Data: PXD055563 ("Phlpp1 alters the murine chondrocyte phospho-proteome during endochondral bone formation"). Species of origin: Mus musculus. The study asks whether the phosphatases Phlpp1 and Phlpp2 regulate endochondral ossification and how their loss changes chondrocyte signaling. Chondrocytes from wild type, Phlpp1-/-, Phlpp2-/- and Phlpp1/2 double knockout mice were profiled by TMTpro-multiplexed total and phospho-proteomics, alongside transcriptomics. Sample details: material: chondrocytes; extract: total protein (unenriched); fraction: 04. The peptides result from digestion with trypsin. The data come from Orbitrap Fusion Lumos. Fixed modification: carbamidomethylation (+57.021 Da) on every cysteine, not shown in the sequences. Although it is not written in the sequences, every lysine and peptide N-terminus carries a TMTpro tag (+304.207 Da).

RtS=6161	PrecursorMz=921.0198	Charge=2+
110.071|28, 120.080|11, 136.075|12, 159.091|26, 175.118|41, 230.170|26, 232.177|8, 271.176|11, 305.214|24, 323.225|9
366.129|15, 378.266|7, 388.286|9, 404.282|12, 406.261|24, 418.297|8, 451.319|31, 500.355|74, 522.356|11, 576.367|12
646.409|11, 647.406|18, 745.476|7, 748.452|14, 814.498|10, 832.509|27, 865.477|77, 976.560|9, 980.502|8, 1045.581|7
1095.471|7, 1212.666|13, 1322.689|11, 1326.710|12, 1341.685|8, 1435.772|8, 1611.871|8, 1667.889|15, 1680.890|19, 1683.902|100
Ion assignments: 136.075 = imm(Y); 175.118 = y1; 271.176 = y2-NH3; 305.214 = tag ion; 366.129 = int DSY; 378.266 = a1; 406.261 = b1; 500.355 = y4; 576.367 = b3; 647.406 = b4; 748.452 = b5; 865.477 = y7; 976.560 = b7; 980.502 = y8; 1045.581 = b8-H2O; 1322.689 = y12; 1341.685 = b10; 1435.772 = y13
Peptide matches:
1. TLGATIDSYDVIIR	0.99
Calculated mass: 1840.0267 Da | Matched intensity: 48% | Bonds covered: 9 of 13 | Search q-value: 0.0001 | Taxon: Mus musculus | Neutral mass: 1840.025 Da | Residues whose order the peaks leave open: S8-D10, V11-I13
Probably co-isolated: VIEVSHWGNIAVEENVDLK (3+, m/z 920.51): 451.319 = y1; 646.409 = b3; 745.476 = b4; 832.509 = b5; 1212.666 = b8; 1326.710 = b9